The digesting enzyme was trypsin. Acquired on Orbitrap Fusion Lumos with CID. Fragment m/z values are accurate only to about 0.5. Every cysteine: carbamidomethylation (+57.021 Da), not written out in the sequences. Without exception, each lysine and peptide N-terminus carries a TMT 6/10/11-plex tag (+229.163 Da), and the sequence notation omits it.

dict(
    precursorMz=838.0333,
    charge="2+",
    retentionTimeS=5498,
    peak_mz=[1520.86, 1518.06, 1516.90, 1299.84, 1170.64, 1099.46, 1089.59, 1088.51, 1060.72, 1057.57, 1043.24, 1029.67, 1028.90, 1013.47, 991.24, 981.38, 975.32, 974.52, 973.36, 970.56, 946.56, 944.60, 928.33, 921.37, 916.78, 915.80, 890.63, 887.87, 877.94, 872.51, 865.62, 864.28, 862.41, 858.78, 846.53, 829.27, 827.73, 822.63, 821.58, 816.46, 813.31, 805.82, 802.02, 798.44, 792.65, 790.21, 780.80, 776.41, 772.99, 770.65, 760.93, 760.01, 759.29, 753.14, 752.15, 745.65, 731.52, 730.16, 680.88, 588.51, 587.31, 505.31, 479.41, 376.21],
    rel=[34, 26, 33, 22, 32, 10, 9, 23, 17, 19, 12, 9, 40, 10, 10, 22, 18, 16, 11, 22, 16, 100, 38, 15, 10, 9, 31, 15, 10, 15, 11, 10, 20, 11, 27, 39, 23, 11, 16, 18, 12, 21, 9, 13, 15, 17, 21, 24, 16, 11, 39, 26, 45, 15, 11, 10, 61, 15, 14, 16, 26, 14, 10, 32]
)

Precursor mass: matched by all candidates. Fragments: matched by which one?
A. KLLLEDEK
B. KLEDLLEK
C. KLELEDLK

Answer: B
Count of matched b and y ions: 9 for A, 12 for B and 7 for C.

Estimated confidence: almost certain, 99%
Fragment ions: y1 at 376.21, y2 at 505.31, y4 at 731.52, y5 at 846.53, y6 at 975.32, y7 at 1088.51, b1 at 587.31, b4 at 944.60, b5 at 1057.57, b6 at 1170.64, b7 at 1299.84, precursor-H2O^2 at 829.27, y7 13C at 1089.59